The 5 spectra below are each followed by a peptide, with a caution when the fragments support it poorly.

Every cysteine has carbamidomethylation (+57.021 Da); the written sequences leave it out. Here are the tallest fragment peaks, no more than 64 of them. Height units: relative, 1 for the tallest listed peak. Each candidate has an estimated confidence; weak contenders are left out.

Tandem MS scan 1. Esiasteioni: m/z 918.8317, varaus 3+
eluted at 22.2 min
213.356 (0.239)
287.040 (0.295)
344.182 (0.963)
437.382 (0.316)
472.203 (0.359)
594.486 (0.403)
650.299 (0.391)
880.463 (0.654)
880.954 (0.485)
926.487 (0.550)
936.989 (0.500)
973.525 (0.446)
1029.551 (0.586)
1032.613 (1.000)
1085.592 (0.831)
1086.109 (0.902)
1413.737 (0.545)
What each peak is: y15++ (880.463); y16++ (936.989); y19++ (1085.592); b4 (472.203)
Peptide candidates:
#1 DLQDIIAILGLDELSEEDKKIVER: low

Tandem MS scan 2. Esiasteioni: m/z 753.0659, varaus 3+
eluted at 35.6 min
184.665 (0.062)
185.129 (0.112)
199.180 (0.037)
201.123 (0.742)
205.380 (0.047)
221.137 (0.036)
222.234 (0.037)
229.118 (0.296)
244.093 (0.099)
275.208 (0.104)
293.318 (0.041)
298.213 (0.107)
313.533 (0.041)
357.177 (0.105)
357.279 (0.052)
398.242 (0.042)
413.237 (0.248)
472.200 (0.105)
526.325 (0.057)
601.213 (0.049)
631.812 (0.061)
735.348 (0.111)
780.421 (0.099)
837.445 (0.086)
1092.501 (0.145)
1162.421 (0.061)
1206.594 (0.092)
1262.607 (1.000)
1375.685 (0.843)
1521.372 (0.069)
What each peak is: y2 (275.208); y6 (735.348); y9 (1092.501); y11 (1262.607); y11++ (631.812); y12 (1375.685); y14++ (780.421); b2 (229.118); b3 (357.177); b4 (472.200); a2 (201.123); internal IA (185.129); internal QD (244.093); internal IIA (298.213); internal DIIA (413.237)
Peptide candidates:
#1 DLQDIIAILGLDELSEEDKK: high
PTMs: none
Monoisotopic mass: 2256.1737 Da
Explained intensity: 84%
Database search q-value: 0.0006
Protein: ATP synthase subunit beta (atpD, P55988)
Location: 376-395

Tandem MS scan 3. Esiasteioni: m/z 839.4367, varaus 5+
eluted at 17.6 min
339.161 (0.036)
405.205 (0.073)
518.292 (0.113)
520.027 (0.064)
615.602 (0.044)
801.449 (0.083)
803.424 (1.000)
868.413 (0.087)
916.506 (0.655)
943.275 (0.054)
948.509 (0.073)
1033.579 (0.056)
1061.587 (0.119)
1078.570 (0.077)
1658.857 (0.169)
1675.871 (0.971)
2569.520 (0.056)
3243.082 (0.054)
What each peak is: y3 (405.205); y4 (518.292); y7 (803.424); y8 (916.506); b10 (1061.587)
Peptide candidates:
#1 IVGETIYLTAIQEDSHVIAPASTPIDEEGNILGDLIETR: low
#2 VVGETIYLTAIQEDSHIIAPASTPIDEEGNILGDLIETR: very low

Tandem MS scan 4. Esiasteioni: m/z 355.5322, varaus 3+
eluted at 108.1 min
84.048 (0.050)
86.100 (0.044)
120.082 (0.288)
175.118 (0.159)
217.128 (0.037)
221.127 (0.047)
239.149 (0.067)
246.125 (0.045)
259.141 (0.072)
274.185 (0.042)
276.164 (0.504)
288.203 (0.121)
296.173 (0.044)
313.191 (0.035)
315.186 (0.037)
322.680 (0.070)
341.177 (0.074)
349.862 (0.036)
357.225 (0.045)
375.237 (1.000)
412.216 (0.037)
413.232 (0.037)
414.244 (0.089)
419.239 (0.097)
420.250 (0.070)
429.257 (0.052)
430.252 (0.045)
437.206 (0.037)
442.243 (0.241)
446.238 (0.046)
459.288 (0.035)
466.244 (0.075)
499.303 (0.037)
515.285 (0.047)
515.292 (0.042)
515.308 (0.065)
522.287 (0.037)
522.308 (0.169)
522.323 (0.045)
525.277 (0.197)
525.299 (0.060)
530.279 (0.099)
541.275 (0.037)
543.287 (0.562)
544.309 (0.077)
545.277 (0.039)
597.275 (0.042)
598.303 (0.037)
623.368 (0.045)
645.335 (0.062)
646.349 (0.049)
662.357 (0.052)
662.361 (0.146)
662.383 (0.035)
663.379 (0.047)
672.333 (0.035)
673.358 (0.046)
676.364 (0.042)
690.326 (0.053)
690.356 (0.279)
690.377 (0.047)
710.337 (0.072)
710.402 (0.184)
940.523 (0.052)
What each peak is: y1 (175.118); y2 (276.164); y3 (375.237); y4 (522.308); b4 (442.243); b5 (543.287); b6 (690.356); y2-NH3 (259.141); y3-H2O (357.225); b2-NH3 (239.149); b3-NH3 (296.173); b5-H2O (525.277); b6-H2O (672.333); a4 (414.244); a5 (515.292); a6 (662.361); p-NH3+++ (349.862); immonium F (120.082)
Peptide candidates:
#1 VRGETFVTR: very high
PTMs: none
Monoisotopic mass: 1063.5774 Da
Explained intensity: 61%
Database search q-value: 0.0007
Protein: GDP-mannose 4,6-dehydratase (gmd, A0ABD6HI03)
Location: 193-201

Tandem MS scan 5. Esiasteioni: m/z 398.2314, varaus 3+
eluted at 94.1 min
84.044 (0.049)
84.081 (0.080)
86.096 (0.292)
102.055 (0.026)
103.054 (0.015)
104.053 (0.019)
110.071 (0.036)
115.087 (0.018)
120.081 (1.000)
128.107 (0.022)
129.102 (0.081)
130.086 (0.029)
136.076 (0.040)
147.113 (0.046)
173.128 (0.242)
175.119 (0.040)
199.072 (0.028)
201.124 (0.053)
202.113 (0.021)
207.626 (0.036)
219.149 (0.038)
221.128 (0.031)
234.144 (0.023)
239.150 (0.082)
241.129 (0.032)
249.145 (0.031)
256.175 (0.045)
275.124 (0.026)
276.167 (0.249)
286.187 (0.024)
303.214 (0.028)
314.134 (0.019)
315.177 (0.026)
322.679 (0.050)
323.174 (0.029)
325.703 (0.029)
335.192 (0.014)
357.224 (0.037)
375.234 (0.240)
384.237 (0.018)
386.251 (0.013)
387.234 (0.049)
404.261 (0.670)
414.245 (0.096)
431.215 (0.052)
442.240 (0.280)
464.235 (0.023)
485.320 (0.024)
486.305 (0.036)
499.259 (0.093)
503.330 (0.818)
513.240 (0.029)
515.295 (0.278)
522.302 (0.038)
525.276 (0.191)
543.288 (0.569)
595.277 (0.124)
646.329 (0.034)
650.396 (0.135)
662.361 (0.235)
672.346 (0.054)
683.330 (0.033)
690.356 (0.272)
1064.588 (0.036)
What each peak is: y1 (147.113); y2 (303.214); y3 (404.261); y4 (503.330); y5 (650.396); y5++ (325.703); b2 (256.175); b4 (442.240); b5 (543.288); b6 (690.356); y1-H2O (129.102); y1-NH3 (130.086); y2-NH3 (286.187); y3-H2O (386.251); y3-NH3 (387.234); y4-H2O (485.320); y4-NH3 (486.305); b2-NH3 (239.150); b2-NH3++ (120.081); b5-H2O (525.276); b6-H2O (672.346); a4 (414.245); a5 (515.295); a6 (662.361); internal VT-CO (173.128); internal VT (201.124); internal VTR (357.224); immonium E-H2O (84.044); immonium K-NH3 (84.081); immonium E (102.055)
Peptide candidates:
#1 VRGETFVTRK: very high
PTMs: none
Monoisotopic mass: 1191.6724 Da
Explained intensity: 75%
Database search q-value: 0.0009
Protein: GDP-mannose 4,6-dehydratase (gmd, A0ABD6HI03)
Location: 193-202

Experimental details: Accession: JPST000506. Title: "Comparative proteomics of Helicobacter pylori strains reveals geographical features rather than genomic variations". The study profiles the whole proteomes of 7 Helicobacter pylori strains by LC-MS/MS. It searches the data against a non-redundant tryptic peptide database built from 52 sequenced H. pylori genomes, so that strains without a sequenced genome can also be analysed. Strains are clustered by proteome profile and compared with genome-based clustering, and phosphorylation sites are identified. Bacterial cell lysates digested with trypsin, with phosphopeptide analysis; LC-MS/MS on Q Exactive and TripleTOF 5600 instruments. Enzyme: trypsin.